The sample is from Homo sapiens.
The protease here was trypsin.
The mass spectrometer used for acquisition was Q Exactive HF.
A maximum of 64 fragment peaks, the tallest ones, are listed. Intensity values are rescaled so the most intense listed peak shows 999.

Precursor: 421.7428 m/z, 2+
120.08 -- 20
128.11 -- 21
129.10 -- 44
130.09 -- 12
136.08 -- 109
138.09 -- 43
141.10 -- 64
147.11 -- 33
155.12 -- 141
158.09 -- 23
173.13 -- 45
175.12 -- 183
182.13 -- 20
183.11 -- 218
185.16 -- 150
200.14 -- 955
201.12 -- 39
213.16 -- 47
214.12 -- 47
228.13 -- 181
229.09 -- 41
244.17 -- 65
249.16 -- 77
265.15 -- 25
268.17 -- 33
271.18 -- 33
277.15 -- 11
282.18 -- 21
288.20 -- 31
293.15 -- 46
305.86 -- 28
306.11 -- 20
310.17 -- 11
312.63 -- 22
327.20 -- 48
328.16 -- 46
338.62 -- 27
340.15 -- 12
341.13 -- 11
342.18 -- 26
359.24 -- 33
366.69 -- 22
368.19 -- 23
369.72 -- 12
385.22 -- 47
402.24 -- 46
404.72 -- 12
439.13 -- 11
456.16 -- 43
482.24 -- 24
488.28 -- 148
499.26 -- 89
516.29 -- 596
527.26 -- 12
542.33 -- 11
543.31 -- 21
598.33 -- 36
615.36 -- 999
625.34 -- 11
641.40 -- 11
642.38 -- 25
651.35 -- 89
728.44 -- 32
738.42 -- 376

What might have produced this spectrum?
NLVNNLR
Confidence: 0.90
Alternative assignments: nothing close

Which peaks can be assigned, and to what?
[(158.09, "y1-NH3"), (175.12, "y1"), (185.16, "LV-CO internal"), (200.14, "a2"), (213.16, "LV internal"), (214.12, "VN internal"), (228.13, "b2"), (229.09, "NN internal"), (271.18, "y2-NH3"), (288.20, "y2"), (310.17, "b3-NH3"), (327.20, "b3"), (328.16, "VNN internal"), (342.18, "NNL internal"), (385.22, "y3-NH3"), (402.24, "y3"), (499.26, "y4-NH3"), (516.29, "y4"), (598.33, "y5-NH3"), (615.36, "y5"), (651.35, "b6-NH3"), (728.44, "y6")]